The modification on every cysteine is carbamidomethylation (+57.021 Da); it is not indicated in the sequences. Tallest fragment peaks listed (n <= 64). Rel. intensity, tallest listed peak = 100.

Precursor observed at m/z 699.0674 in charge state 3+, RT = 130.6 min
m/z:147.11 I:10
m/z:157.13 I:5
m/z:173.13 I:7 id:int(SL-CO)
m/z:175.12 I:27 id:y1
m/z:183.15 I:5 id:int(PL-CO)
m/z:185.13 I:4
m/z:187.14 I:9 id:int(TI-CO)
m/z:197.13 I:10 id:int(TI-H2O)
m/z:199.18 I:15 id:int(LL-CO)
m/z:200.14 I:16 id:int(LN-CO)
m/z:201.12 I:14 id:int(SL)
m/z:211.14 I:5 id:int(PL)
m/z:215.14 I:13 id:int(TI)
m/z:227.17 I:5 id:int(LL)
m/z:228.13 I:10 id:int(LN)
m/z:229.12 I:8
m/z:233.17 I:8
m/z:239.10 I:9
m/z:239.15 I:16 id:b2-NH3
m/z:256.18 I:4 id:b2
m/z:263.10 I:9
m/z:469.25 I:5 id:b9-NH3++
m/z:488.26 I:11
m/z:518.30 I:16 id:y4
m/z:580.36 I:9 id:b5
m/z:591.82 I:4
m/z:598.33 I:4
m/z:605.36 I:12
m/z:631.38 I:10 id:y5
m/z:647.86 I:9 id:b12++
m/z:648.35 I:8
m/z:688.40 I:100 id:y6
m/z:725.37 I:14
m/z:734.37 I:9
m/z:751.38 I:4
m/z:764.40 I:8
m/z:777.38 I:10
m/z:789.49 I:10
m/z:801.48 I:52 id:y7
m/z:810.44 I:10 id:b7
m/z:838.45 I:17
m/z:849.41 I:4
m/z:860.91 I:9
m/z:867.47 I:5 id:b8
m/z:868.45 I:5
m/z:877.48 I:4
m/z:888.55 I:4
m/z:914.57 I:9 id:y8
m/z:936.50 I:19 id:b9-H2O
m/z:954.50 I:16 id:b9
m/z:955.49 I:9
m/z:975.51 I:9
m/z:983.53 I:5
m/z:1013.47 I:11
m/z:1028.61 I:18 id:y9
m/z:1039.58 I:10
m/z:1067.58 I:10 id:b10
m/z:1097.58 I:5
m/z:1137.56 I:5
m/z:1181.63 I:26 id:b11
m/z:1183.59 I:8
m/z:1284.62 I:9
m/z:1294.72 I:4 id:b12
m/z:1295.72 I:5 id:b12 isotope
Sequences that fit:
#1 VRPLNTEGSLNLLGLETIR	99%
Calculated monoisotopic mass: 2094.1797 Da
Precursor mass error: +0.3 ppm
Explained intensity: 65%
Backbone bonds with an ion: 12 of 18
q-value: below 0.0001
Taxon: Mus musculus
Precursor neutral mass: 2094.180 Da
Residues whose order the peaks leave open: V1-R2, P3-N5, T6-E7, E16-I18

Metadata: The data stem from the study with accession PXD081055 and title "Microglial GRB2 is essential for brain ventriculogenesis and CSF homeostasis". The sample was sourced from Mus musculus. Recorded for this sample: material: whole brain; genotype: wild type (Grb2 fl/fl control). Digestion of the proteins employed trypsin. MS/MS on Q Exactive Plus, fragmentation by HCD.